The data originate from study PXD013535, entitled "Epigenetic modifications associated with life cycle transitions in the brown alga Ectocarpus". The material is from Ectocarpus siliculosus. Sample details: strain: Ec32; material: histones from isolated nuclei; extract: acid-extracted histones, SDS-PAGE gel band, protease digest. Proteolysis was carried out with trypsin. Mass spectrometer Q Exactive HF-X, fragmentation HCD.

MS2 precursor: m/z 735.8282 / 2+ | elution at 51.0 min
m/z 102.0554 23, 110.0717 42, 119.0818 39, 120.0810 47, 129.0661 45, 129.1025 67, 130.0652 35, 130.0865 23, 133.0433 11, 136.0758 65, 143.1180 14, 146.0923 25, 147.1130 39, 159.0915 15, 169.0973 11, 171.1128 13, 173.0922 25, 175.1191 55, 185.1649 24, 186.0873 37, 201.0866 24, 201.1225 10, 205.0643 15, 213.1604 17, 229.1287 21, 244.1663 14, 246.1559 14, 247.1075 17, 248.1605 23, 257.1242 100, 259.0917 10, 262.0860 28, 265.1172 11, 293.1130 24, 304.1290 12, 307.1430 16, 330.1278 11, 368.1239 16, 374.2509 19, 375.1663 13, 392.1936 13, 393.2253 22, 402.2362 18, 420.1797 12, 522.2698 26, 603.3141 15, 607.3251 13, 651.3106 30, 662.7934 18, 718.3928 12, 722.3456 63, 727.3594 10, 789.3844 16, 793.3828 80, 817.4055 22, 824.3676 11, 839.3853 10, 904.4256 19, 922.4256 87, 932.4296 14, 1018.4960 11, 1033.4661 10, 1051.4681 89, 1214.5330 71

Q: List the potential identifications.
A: AGQYEEAAEEFAR
How sure: firm
Competing matches: none close

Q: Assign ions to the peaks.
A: y1 = 175.1191 | y2 = 246.1559 | y3 = 393.2253 | y4 = 522.2698 | y5 = 651.3106 | y6 = 722.3456 | y7 = 793.3828 | y8 = 922.4256 | y9 = 1051.4681 | y10 = 1214.5330 | b2 = 129.0661 | b3 = 257.1242 | y9-H2O = 1033.4661 | y11-H2O++ = 662.7934 | a3 = 229.1287 | int. EA-CO = 173.0922 | int. GQ = 186.0873 | int. EA = 201.0866 | int. EE = 259.0917 | int. YE-CO = 265.1172 | int. YE = 293.1130 | int. EEA = 330.1278 | imm E = 102.0554 | imm F = 120.0810 | imm Y = 136.0758

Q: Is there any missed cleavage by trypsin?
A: Missed cleavages: none.

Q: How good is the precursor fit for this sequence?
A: The deviation from the calculated m/z of 735.8284 is -0.3 ppm.